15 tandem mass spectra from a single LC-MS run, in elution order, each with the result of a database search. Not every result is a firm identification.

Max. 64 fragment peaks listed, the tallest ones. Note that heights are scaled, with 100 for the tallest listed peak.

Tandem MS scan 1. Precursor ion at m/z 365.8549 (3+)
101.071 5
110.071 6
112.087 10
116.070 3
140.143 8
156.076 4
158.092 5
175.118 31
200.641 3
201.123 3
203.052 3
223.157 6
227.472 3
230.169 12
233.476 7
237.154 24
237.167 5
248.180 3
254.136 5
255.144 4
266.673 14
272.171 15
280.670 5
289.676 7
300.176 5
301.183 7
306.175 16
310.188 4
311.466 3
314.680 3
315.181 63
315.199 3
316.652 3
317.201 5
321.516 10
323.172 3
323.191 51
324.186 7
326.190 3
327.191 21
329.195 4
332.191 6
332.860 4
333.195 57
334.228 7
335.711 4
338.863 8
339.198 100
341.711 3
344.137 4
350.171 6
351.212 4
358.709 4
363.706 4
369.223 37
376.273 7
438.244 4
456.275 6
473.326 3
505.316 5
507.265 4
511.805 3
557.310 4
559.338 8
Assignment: [TMT6plex]-SRSS[Phospho]PPR
Posterior probability: 98%
Molecular formula: C39[13C]4H76N14[15N]O16P; Calculated monoisotopic mass: 1094.5437 Da; Backbone bonds with an ion: 6 of 6; Neutral mass: 1094.543 Da
Fragment assignments:
  112.09 Imm-R-NH3
  158.09 y1-NH3
  175.12 y1
  230.17 intact tag
  237.15 b2^2
  255.14 y2-NH3
  272.17 y2
  280.67 b3^2
  315.18 b4-H3PO4^2
  317.20 b1
  333.20 precursor-H3PO4^3
  351.21 y3-H2O
  363.71 b5-H3PO4^2
  369.22 y3
  438.24 y4-H3PO4
  456.28 b2-NH3

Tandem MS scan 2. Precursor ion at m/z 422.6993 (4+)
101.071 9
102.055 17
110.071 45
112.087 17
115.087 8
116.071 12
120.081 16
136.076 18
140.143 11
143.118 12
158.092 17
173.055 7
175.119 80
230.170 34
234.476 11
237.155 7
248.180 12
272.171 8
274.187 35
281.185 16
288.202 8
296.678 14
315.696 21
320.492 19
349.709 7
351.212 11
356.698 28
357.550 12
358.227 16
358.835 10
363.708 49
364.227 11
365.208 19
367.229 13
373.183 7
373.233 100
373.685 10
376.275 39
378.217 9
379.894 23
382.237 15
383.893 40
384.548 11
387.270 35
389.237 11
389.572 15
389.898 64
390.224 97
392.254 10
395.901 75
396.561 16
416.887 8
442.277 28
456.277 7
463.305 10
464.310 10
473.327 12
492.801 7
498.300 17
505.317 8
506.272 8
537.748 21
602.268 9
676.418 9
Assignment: [TMT6plex]-RHS[Phospho]HDDDELVR
Posterior probability: 98%
Molecular formula: C63[13C]4H108N22[15N]O26P; Calculated monoisotopic mass: 1686.7678 Da; Backbone bonds with an ion: 4 of 10; Neutral mass: 1686.768 Da
Fragment assignments:
  102.06 Imm-E
  110.07 Imm-H
  112.09 Imm-R-NH3
  158.09 y1-NH3
  175.12 y1
  230.17 intact tag
  274.19 y2
  296.68 b3-H3PO4^2
  365.21 b4-H3PO4^2
  373.69 y6^2
  387.27 y3
  498.30 y4-H2O
  505.32 b2-H2O
  537.75 b7-H3PO4^2
  602.27 b8-H3PO4^2

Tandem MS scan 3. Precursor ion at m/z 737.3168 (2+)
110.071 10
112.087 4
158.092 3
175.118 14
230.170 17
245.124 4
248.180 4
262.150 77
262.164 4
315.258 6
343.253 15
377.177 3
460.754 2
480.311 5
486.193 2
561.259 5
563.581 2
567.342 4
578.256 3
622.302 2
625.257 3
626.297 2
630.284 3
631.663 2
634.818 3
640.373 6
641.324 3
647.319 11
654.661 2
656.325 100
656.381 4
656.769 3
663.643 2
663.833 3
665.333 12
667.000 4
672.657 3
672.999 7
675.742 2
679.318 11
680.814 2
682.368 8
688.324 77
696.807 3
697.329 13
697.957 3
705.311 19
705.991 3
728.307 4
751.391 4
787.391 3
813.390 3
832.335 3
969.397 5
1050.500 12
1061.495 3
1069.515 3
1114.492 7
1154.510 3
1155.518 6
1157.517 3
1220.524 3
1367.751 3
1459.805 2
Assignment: [TMT6plex]-LHSDS[Phospho]M[Oxidation]TDSR
Posterior probability: 98%
Molecular formula: C52[13C]4H94N16[15N]O25PS; Calculated monoisotopic mass: 1472.6170 Da; Backbone bonds with an ion: 8 of 9; Neutral mass: 1472.619 Da
Fragment assignments:
  110.07 Imm-H
  112.09 Imm-R-NH3
  158.09 y1-NH3
  175.12 y1
  230.17 intact tag
  245.12 y2-NH3
  262.15 y2
  315.26 a1
  343.25 b1
  377.18 y3
  480.31 b2
  561.26 y5-CH4SO
  567.34 b3
  625.26 y5
  682.37 b4
  688.32 precursor-H3PO4^2
  705.31 precursor-CH4SO^2
  728.31 precursor-H2O^2
  751.39 b5-H3PO4
  1114.49 b8-H3PO4

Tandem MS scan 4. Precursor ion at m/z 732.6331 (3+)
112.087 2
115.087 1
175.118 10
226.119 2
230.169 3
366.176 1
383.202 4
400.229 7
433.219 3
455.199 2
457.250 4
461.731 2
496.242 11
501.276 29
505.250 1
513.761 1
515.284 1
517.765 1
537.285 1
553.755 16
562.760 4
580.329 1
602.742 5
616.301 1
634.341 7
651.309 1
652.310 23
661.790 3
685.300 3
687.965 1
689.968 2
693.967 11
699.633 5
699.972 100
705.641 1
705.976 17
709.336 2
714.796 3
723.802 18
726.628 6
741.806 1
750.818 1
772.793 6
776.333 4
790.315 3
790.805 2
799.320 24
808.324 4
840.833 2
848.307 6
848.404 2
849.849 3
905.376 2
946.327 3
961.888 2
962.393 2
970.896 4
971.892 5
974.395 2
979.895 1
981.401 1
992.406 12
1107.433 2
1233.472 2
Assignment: [TMT6plex]-GYSDGRGS[Phospho]DSEC[Carbamidomethyl]DTPQR
Posterior probability: 99%
Molecular formula: C80[13C]4H132N26[15N]O38PS; Calculated monoisotopic mass: 2194.8789 Da; Backbone bonds with an ion: 13 of 16; Neutral mass: 2194.877 Da
Fragment assignments:
  112.09 Imm-R-NH3
  175.12 y1
  226.12 internal PQ
  230.17 intact tag
  383.20 y3-NH3
  400.23 y3
  433.22 b6^2
  461.73 b7^2
  496.24 b8-H3PO4^2
  501.28 y4
  537.29 b3
  553.76 b9-H3PO4^2
  602.74 b9^2
  616.30 y5
  652.31 b4
  661.79 b11-H3PO4^2
  699.97 precursor-H3PO4^3
  709.34 b5
  723.80 y13-H3PO4^2
  726.63 precursor-H2O^3
  741.81 b12-H3PO4^2
  772.79 y13^2
  776.33 y6
  799.32 b13-H3PO4^2
  848.31 b13^2
  848.40 b6-NH3
  849.85 b14-H3PO4^2
  905.38 y7
  962.39 b16-H3PO4^2
  974.40 y8-H2O
  992.41 y8
  1107.43 y9
  1233.47 y11-H3PO4

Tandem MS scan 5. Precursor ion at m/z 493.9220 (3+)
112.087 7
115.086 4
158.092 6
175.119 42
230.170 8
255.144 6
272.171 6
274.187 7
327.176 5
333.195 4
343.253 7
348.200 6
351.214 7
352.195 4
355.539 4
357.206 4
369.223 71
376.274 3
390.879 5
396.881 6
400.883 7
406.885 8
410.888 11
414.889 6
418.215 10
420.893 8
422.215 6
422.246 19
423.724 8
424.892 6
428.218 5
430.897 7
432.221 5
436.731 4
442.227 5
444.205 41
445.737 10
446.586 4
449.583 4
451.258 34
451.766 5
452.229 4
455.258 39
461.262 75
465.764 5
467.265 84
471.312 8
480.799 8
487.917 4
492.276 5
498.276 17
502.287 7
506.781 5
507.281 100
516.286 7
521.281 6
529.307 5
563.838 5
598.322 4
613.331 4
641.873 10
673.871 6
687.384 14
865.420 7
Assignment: [TMT6plex]-LQTDRST[Phospho]PPR
Posterior probability: 95%
Molecular formula: C56[13C]4H104N18[15N]O22P; Calculated monoisotopic mass: 1478.7445 Da; Backbone bonds with an ion: 8 of 9; Neutral mass: 1478.744 Da
Fragment assignments:
  112.09 Imm-R-NH3
  158.09 y1-NH3
  175.12 y1
  230.17 intact tag
  255.14 y2-NH3
  272.17 y2
  343.25 b1
  348.20 y6-H3PO4^2
  351.21 y3-H2O
  352.20 y3-NH3
  369.22 y3
  422.25 b5^2
  461.26 precursor-H3PO4^3
  465.76 b6^2
  471.31 b2
  487.92 precursor-H2O^3
  507.28 b7-H3PO4^2
  687.38 b4

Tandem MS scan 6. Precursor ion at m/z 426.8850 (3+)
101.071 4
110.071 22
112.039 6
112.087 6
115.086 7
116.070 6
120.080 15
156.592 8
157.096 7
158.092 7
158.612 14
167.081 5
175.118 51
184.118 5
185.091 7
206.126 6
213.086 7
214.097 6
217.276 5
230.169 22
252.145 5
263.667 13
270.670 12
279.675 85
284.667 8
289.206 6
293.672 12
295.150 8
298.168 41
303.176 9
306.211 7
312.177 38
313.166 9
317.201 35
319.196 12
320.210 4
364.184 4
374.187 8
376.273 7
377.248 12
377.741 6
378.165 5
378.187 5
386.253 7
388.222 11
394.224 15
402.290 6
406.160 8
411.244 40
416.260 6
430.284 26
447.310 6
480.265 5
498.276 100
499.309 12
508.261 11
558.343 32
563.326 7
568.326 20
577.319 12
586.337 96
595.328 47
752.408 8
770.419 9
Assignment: [TMT6plex]-SLSS[Phospho]PSVHR
Posterior probability: 65%
Other possibilities: [TMT6plex]-SLS[Phospho]SPSVHR - 35%
These differ only in where the modification sits.
Neutral mass: 1277.633 Da
Fragment assignments (first sequence):
  110.07 Imm-H
  112.09 Imm-R-NH3
  156.59 y2^2
  157.10 internal PS-CO
  158.09 y1-NH3
  167.08 internal PS-H2O
  175.12 y1
  185.09 internal PS
  206.13 y3^2
  230.17 intact tag
  289.21 a1
  295.15 y2-NH3
  298.17 y5^2
  312.18 y2
  317.20 b1
  394.22 precursor-H3PO4^3
  402.29 a2
  411.24 y3
  430.28 b2
  480.27 y4-H2O
  498.28 y4
  499.31 b3-H2O
  577.32 y5-H2O
  586.34 b4-H3PO4
  595.33 y5
  770.42 b6-H3PO4

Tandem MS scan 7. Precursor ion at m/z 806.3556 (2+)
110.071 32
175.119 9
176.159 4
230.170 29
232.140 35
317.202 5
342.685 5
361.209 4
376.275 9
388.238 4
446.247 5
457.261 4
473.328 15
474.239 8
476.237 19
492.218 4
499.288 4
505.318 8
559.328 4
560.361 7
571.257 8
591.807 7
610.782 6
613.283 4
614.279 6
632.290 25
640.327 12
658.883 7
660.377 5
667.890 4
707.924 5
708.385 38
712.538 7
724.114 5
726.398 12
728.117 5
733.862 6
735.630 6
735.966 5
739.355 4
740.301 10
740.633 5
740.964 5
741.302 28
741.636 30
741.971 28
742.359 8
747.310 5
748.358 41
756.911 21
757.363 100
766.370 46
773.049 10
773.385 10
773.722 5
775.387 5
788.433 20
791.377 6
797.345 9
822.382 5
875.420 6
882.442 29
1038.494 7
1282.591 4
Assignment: [TMT6plex]-MDSS[Phospho]PTLSHDGR
Posterior probability: 65%
Other possibilities: [TMT6plex]-MDS[Phospho]SPTLSHDGR - 35%
These differ only in where the modification sits.
Neutral mass: 1610.697 Da
Fragment assignments (first sequence):
  110.07 Imm-H
  175.12 y1
  230.17 intact tag
  232.14 y2
  361.21 b1
  476.24 b2
  571.26 y5
  632.29 b4-H3PO4
  757.36 precursor-H3PO4^2
  797.35 precursor-H2O^2
  882.44 y8
  1038.49 y10-H3PO4
  1282.59 b10-H3PO4

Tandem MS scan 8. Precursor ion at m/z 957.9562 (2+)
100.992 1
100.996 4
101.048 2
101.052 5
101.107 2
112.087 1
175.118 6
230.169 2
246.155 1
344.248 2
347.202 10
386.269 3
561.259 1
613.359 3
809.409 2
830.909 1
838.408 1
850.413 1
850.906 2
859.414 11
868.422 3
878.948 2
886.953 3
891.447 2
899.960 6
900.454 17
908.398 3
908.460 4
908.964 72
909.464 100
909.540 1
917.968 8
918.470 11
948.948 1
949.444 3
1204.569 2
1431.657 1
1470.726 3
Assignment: [TMT6plex]-RTGS[Phospho]NAQAMLNDTAR
Posterior probability: 65%
Other possibilities: [TMT6plex]-RT[Phospho]GSNAQAMLNDTAR - 25%
These differ only in where the modification sits.
Neutral mass: 1913.898 Da
Fragment assignments (first sequence):
  112.09 Imm-R-NH3
  175.12 y1
  230.17 intact tag
  246.16 y2
  347.20 y3
  386.27 b1
  613.36 b4-H3PO4
  908.96 precursor-H3PO4^2
  909.46 precursor-H3PO4^2 isotope
  948.95 precursor-H2O^2
  949.44 precursor-NH3^2
  1204.57 y11
  1431.66 y14-H3PO4
  1470.73 b12-H3PO4

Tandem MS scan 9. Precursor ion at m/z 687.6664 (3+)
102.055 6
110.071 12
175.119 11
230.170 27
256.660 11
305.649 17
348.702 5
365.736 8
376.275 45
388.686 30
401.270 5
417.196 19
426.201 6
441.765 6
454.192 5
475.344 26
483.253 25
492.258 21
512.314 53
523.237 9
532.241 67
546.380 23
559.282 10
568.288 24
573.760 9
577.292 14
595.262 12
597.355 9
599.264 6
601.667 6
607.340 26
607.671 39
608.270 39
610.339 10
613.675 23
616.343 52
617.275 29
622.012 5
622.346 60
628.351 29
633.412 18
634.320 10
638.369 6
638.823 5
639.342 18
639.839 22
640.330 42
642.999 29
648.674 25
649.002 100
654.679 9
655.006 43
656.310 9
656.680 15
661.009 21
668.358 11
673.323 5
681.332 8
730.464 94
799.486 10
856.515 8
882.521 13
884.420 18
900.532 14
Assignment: [TMT6plex]-GRS[Phospho]PSGPDTS[Phospho]PSAVK[TMT6plex]
Posterior probability: 65%
Other possibilities: [TMT6plex]-GRS[Phospho]PSGPDT[Phospho]SPSAVK[TMT6plex] - 25%; [TMT6plex]-GRS[Phospho]PS[Phospho]GPDTSPSAVK[TMT6plex] - 5%
These differ only in where the modification sits.
Neutral mass: 2059.977 Da
Fragment assignments (first sequence):
  230.17 intact tag
  256.66 b3-H3PO4^2
  305.65 b3^2
  348.70 b5-H3PO4^2
  365.74 y5^2
  376.28 y1
  388.69 b5-H2O^2
  417.20 b6-H2O^2
  426.20 b6^2
  454.19 internal PSGPD
  475.34 y2
  483.25 b8-H3PO4^2
  512.31 b3-H3PO4
  523.24 b8-H2O^2
  532.24 b8^2
  546.38 y3
  573.76 b9-H2O^2
  617.28 b10-H3PO4^2
  633.41 y4
  655.01 precursor-H3PO4^3
  730.46 y5
  799.49 y6-H3PO4
  900.53 y7-H3PO4

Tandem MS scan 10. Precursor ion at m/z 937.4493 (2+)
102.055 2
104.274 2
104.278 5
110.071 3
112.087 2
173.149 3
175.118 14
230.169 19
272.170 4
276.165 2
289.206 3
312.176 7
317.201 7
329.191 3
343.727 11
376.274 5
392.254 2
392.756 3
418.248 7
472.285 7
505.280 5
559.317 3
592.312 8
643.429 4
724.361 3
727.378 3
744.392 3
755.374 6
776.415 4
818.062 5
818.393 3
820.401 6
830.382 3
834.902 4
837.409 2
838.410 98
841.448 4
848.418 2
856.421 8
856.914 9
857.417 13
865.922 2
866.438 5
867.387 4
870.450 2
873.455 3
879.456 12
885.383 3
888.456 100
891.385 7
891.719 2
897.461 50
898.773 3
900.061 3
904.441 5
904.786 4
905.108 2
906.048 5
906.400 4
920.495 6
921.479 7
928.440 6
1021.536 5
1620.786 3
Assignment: [TMT6plex]-STSSYT[Phospho]PPGQSPVTR
Posterior probability: 98%
Molecular formula: C74[13C]4H126N20[15N]O30P; Calculated monoisotopic mass: 1872.8822 Da; Backbone bonds with an ion: 11 of 14; Neutral mass: 1872.884 Da
Fragment assignments:
  112.09 Imm-R-NH3
  175.12 y1
  230.17 intact tag
  276.17 y2
  289.21 a1
  317.20 b1
  418.25 b2
  472.29 y4
  505.28 b3
  559.32 y5
  592.31 b4
  727.38 a5
  744.39 y7
  755.37 b5
  838.41 b6-H3PO4
  841.45 y8
  888.46 precursor-H3PO4^2
  920.50 y9-H2O
  921.48 y9-NH3
  928.44 precursor-H2O^2
  1021.54 y10-H3PO4

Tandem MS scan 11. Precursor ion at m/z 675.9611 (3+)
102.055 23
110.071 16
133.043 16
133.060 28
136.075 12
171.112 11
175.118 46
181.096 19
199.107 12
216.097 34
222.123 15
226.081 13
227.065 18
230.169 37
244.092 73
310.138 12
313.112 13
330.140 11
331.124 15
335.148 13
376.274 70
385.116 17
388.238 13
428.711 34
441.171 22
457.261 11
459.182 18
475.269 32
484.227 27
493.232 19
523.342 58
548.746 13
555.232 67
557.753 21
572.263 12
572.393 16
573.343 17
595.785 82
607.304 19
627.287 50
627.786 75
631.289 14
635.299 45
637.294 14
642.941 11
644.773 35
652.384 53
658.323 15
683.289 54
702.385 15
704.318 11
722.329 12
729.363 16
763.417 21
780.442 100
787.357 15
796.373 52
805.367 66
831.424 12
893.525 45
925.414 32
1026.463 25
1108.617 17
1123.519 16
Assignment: [TMT6plex]-SASC[Carbamidomethyl]ST[Phospho]PTELQGYC[Carbamidomethyl]R
Posterior probability: 95%
Molecular formula: C76[13C]4H130N22[15N]O32PS2; Calculated monoisotopic mass: 2024.8536 Da; Backbone bonds with an ion: 12 of 14; Neutral mass: 2024.861 Da
Fragment assignments:
  102.06 Imm-E
  133.04 Imm-C(cam)
  136.08 Imm-Y
  175.12 y1
  230.17 intact tag
  335.15 y2
  388.24 b2
  457.26 b3-H2O
  475.27 b3
  555.23 y4
  607.30 a4
  635.30 b4
  683.29 y5
  704.32 b5-H2O
  722.33 b5
  796.37 y6
  805.37 b6-H3PO4
  925.41 y7
  1026.46 y8
  1123.52 y9

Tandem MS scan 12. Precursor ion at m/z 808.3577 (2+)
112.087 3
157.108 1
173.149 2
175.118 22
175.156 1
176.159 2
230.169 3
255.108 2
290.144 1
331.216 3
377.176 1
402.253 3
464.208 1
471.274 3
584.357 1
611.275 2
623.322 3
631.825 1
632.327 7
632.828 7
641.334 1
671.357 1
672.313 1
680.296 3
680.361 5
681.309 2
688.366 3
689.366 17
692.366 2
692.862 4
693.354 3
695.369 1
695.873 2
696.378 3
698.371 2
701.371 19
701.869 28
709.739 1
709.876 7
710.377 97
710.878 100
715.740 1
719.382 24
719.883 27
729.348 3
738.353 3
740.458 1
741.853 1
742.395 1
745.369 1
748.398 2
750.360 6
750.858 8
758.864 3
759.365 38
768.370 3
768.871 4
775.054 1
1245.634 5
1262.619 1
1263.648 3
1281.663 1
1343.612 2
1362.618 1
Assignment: [TMT6plex]-TAS[Phospho]LRS[Phospho]FSSDR
Posterior probability: 99%
Molecular formula: C58[13C]4H105N18[15N]O27P2; Calculated monoisotopic mass: 1614.7007 Da; Backbone bonds with an ion: 7 of 10; Neutral mass: 1614.701 Da
Fragment assignments:
  112.09 Imm-R-NH3
  157.11 y1-H2O
  175.12 y1
  230.17 intact tag
  290.14 y2
  331.22 b1
  377.18 y3
  402.25 b2
  464.21 y4
  471.27 b3-H3PO4
  584.36 b4-H3PO4
  611.28 y5
  672.31 b10-H3PO4^2
  680.30 y6-H3PO4
  740.46 b5-H3PO4
  759.37 precursor-H3PO4^2
  1343.61 b10-H3PO4

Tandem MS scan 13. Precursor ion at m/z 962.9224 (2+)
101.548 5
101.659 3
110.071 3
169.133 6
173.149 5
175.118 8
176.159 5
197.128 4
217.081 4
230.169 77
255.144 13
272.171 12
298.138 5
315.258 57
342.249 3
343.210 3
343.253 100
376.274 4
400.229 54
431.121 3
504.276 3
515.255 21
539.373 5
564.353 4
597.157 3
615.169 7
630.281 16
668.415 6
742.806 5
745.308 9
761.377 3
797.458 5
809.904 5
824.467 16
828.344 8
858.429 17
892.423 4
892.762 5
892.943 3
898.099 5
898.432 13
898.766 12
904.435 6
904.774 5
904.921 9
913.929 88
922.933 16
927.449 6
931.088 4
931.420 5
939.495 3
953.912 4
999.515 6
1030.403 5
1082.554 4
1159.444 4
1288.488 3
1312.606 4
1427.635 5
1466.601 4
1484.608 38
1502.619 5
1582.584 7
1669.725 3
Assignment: [TMT6plex]-IPVEESDT[Phospho]DDDGAPR
Posterior probability: 98%
Molecular formula: C73[13C]4H123N19[15N]O35P; Calculated monoisotopic mass: 1923.8302 Da; Backbone bonds with an ion: 12 of 14; Neutral mass: 1923.830 Da
Fragment assignments:
  169.13 internal PV-CO
  175.12 y1
  197.13 internal PV
  217.08 internal ES
  230.17 intact tag
  255.14 y2-NH3
  272.17 y2
  315.26 a1
  343.21 y3
  343.25 b1
  400.23 y4
  515.26 y5
  539.37 b3
  630.28 y6
  668.42 b4
  742.81 y14-H3PO4^2
  745.31 y7
  797.46 b5
  828.34 y8-H3PO4
  913.93 precursor-H3PO4^2
  953.91 precursor-H2O^2
  999.52 b7
  1030.40 y10-H3PO4
  1082.55 b8-H3PO4
  1159.44 y11-H3PO4
  1288.49 y12-H3PO4
  1312.61 b10-H3PO4
  1427.64 b11-H3PO4
  1484.61 y14-H3PO4
  1582.58 y14

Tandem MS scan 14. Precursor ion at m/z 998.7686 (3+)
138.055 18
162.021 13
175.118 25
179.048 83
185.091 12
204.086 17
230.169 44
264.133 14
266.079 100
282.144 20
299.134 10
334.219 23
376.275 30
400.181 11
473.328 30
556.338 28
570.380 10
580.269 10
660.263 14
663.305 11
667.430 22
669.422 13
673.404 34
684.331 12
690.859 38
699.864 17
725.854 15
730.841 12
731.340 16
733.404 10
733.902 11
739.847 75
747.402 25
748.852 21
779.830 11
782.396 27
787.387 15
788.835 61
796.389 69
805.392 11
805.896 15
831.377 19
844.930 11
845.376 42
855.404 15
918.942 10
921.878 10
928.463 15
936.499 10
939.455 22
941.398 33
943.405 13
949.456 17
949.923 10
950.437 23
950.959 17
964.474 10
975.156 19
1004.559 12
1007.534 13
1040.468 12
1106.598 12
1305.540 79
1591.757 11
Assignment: [TMT6plex]-S[Phospho]RTLS[Phospho]QGSQGGQLPPSPSNTMEVSC[Carbamidomethyl]
Posterior probability: 45%
Other possibilities: [TMT6plex]-SRT[Phospho]LS[Phospho]QGSQGGQLPPSPSNTMEVSC[Carbamidomethyl] - 20%; [TMT6plex]-S[Phospho]RTLSQGS[Phospho]QGGQLPPSPSNTMEVSC[Carbamidomethyl] - 15%; [TMT6plex]-SRT[Phospho]LSQGS[Phospho]QGGQLPPSPSNTMEVSC[Carbamidomethyl] - 5%
These differ only in where the modification sits.
Neutral mass: 2993.284 Da
Fragment assignments (first sequence):
  179.05 y1
  230.17 intact tag
  264.13 internal PPS-H2O
  266.08 y2
  282.14 internal PPS
  299.13 internal PSN
  400.18 internal PSNT
  556.34 b3-H3PO4
  580.27 internal PPSPSN
  660.26 internal PSNTME
  669.42 b4-H3PO4
  739.85 b12-H3PO4^2
  779.83 b12-H2O^2
  788.84 b12^2
  796.39 b13-H3PO4^2
  845.38 b13^2
  964.47 b6-H3PO4
  1305.54 y12

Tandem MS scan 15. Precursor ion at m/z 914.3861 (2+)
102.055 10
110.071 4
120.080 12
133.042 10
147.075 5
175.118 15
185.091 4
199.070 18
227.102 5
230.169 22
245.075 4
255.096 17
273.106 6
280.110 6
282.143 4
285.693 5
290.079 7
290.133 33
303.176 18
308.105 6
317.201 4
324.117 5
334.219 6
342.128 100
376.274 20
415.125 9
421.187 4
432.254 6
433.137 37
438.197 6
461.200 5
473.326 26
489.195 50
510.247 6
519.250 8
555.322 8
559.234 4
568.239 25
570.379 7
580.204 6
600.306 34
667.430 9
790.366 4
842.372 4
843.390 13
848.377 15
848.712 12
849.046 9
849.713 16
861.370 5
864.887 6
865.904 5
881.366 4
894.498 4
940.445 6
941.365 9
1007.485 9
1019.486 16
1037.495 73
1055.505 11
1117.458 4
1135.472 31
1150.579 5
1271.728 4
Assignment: [Acetyl]-TEC[Carbamidomethyl]FLPPSSS[Phospho]PAEQR
Posterior probability: 70%
Other possibilities: [Acetyl]-TEC[Carbamidomethyl]FLPPS[Phospho]SSPAEQR - 15%; [Acetyl]-TEC[Carbamidomethyl]FLPPSS[Phospho]SPAEQR - 15%
These differ only in where the modification sits.
Neutral mass: 1826.758 Da
Fragment assignments (first sequence):
  102.06 Imm-E
  120.08 Imm-F
  133.04 Imm-C(cam)
  175.12 y1
  255.10 b2-H2O
  273.11 b2
  282.14 internal PPS
  303.18 y2
  415.13 b3-H2O
  421.19 internal C[Carbamidomethyl]FL
  433.14 b3
  519.25 y10-H3PO4^2
  559.23 y10-H2O^2
  568.24 y10^2
  580.20 b4
  600.31 y5
  843.39 y8-H3PO4
  940.45 y9-H3PO4
  941.37 y8
  1037.50 y10-H3PO4
  1117.46 y10-H2O
  1135.47 y10
  1150.58 y11-H3PO4

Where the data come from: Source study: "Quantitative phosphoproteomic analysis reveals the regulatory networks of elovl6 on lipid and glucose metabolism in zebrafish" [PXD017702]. Derived from Danio rerio. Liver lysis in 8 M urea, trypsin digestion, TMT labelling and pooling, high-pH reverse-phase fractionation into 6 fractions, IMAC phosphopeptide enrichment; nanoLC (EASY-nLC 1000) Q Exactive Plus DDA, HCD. Recorded for this sample: material: liver; extract: IMAC phosphopeptide enrichment; tmt mix: wild type and elovl6 knockout livers. Protease used: trypsin. Instrument: Q Exactive Plus; fragmentation: HCD.